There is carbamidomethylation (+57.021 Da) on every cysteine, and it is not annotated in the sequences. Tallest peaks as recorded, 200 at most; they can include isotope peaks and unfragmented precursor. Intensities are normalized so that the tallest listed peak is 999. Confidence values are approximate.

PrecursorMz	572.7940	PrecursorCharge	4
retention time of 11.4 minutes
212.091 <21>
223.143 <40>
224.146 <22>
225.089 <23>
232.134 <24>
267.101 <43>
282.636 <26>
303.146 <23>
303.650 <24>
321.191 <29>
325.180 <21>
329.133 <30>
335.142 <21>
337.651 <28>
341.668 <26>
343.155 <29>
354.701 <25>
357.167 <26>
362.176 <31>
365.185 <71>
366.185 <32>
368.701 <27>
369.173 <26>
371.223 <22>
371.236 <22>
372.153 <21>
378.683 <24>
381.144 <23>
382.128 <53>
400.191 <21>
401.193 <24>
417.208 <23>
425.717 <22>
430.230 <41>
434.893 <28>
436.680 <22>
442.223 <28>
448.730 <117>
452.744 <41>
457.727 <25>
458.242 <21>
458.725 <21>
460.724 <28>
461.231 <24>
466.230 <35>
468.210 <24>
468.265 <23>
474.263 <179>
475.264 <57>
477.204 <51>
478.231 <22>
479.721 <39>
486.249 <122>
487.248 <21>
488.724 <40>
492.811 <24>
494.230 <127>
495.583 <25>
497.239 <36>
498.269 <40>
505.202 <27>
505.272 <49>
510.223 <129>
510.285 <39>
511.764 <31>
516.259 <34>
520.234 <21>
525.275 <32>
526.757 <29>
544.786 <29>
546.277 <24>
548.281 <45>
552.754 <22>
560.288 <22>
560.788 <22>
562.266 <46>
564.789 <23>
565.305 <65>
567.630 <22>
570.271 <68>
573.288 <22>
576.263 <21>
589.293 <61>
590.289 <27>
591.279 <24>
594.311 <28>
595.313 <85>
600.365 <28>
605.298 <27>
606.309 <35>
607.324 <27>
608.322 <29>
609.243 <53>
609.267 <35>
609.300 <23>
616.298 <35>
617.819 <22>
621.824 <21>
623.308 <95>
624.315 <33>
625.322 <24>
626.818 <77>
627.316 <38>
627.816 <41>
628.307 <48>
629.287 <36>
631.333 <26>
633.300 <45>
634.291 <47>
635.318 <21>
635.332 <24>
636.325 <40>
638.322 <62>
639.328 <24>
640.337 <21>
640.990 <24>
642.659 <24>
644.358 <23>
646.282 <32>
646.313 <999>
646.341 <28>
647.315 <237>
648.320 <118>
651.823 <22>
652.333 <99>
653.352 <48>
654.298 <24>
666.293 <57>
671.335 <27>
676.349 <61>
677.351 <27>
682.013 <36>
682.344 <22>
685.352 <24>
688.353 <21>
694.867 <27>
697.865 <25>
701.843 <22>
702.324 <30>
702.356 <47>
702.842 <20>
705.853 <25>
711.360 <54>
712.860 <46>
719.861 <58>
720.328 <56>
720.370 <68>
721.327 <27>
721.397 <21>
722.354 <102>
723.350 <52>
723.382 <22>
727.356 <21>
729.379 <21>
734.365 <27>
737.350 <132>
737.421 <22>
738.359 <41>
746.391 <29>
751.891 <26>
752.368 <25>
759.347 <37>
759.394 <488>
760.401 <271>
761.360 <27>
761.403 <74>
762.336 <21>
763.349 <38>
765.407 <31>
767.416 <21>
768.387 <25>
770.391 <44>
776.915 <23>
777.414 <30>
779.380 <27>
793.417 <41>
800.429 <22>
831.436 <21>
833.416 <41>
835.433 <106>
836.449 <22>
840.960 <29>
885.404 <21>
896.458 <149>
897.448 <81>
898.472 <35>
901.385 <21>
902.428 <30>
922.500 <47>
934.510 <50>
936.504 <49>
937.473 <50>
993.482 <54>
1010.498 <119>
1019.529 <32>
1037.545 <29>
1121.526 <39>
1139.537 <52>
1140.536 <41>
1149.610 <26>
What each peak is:
| m/z | ion |
|---|---|
| 365.19 | b(3) |
| 366.19 | b(3) isotope |
| 369.17 | b(6)(2+) |
| 417.21 | b(7)-17(2+) |
| 425.72 | b(7)(2+) |
| 448.73 | y(8)(2+) |
| 460.72 | b(8)-17(2+) |
| 474.26 | y(4) |
| 475.26 | y(4) isotope |
| 477.20 | b(4)-17 |
| 486.25 | int. EDKL |
| 487.25 | int. EDKL isotope |
| 494.23 | b(4) |
| 497.24 | y(9)-17(2+) |
| 548.28 | b(14)(3+) |
| 570.27 | y(10)(2+) |
| 589.29 | y(5) |
| 609.27 | b(5) |
| 617.82 | y(11)-18(2+) |
| 626.82 | y(11)(2+) |
| 627.32 | y(11)(2+) isotope |
| 627.82 | y(11)(2+) 2nd isotope |
| 628.31 | y(6)-18 |
| 629.29 | y(6)-17 |
| 631.33 | b(11)-17(2+) |
| 646.31 | y(6) |
| 647.32 | y(6) isotope |
| 648.32 | y(6) 2nd isotope |
| 676.35 | y(12)(2+) |
| 688.35 | b(12)-17(2+) |
| 711.36 | y(13)-17(2+) |
| 719.86 | y(13)(2+) |
| 720.33 | b(6)-17 |
| 721.33 | b(6)-17 isotope |
| 737.35 | b(6) |
| 738.36 | b(6) isotope |
| 759.39 | y(7) |
| 760.40 | y(7) isotope |
| 761.40 | y(7) 2nd isotope |
| 831.44 | y(15)-18(2+) |
| 833.42 | b(7)-17 |
| 896.46 | y(8) |
| 937.47 | b(8) |
| 993.48 | y(9)-17 |
| 1010.50 | y(9) |
| 1019.53 | b(9)-17 |
| 1121.53 | y(10)-18 |
| 1139.54 | y(10) |
| 1140.54 | y(10) isotope |
| 1149.61 | b(10) |
Putative peptide: NLHEDKLSVIENHLGDLEGR
Probability: 99%
Modifications: none
Formula: C97H158N30O34
Calculated mass: 2287.1557 Da
Precursor mass error: -3.8 ppm
Explained intensity: 48%
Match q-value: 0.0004
From protein: Cilia- and flagella-associated protein 91 (Cfap91, Q8BRC6)
Position in protein: 554-573
Neutral mass: 2287.147 Da
Order not fixed by the main ion series: N1-H3, L17-R20

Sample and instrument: organism=Mus musculus. Recorded for this sample: method: nanoLC-MS/MS, timsTOF Pro. Proteins were cut into peptides with trypsin.